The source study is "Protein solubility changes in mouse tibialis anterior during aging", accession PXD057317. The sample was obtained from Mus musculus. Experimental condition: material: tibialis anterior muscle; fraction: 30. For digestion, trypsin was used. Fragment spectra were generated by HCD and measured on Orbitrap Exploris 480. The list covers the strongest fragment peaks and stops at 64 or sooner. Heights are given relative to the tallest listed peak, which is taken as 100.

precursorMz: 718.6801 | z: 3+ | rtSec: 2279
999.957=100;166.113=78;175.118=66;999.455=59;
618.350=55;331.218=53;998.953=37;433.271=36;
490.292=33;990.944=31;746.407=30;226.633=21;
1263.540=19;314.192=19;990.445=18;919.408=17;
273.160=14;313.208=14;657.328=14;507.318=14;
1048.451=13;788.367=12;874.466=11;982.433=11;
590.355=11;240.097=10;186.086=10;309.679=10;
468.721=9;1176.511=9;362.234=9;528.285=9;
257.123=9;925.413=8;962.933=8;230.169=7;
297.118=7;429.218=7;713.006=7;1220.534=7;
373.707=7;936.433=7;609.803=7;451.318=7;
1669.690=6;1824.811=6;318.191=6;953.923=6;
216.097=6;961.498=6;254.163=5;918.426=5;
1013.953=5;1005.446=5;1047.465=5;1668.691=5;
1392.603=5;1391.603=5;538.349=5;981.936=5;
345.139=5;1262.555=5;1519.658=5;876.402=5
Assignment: (tmtpro)-GAGQQQSQEMMEVDRR (confidence 99%)
Calculated mass: 2153.0278 Da | Precursor error: -4.3 ppm | Cleavages seen: 11 of 15 | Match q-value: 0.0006 | Protein match: Protein phosphatase 1 regulatory subunit 7 (Ppp1r7, Q3UM45) | Protein positions: 6-21 | Organism: Mus musculus | Order not fixed by the main ion series: Q8-E9, M10-E12, V13-D14
Assigned peaks: y1 = 175.118 | y2 = 331.218 | y2(2+) = 166.113 | y4(2+) = 273.160 | y7 = 936.433 | y7(2+) = 468.721 | b1 = 362.234 | b2 = 433.271 | b3 = 490.292 | b4 = 618.350 | b5 = 746.407 | b6 = 874.466 | b7 = 961.498 | y2-H2O = 313.208 | y2-NH3 = 314.192 | y3-NH3 = 429.218 | y4-NH3 = 528.285 | y5-NH3 = 657.328 | y6-NH3 = 788.367 | y7-H2O = 918.426 | y7-NH3 = 919.408 | y8-H2O = 1047.465 | y8-NH3 = 1048.451 | y9-NH3 = 1176.511 | y10-H2O = 1262.555 | y10-NH3 = 1263.540 | y11-NH3 = 1391.603 | y12-NH3 = 1519.658 | a4 = 590.355 | p-NH3(3+) = 713.006 | int GQ = 186.086 | int QS = 216.097 | int QQ = 257.123 | int SQE = 345.139 | y11-NH3 isotope = 1392.603